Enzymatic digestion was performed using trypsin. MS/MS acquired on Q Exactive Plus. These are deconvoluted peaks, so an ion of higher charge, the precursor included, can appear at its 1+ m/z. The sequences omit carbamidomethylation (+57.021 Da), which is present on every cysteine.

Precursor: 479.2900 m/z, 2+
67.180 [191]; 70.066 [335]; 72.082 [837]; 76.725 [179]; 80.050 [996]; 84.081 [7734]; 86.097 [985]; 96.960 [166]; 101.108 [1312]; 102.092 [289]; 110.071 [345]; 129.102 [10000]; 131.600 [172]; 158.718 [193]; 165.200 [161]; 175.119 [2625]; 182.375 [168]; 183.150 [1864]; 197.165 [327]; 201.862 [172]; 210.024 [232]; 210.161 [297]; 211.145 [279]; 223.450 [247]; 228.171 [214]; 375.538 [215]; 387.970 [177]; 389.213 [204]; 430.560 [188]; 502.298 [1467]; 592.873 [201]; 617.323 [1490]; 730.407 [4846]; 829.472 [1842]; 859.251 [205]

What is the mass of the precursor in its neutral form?
Take the m/z, subtract 1.00728, multiply what remains by 2, and you get 956.565 Da.

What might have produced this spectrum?
KVLDLVDR, 99%

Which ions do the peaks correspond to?
175.119 → y1+ +R
389.213 → y3+ +VD
502.298 → y4+ +L
617.323 → y5+ +D
730.407 → y6+ +L
829.472 → y7+ +V
228.171 → b2+ +KV
210.161 → b2-H2O+
211.145 → b2-NH3+
101.108 → a1+
72.082 → imm(V)
84.081 → imm(K-NH3)
86.097 → imm(L/I)

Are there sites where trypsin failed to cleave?
1 (after K1).

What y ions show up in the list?
y1, y3, y4, y5, y6 and y7.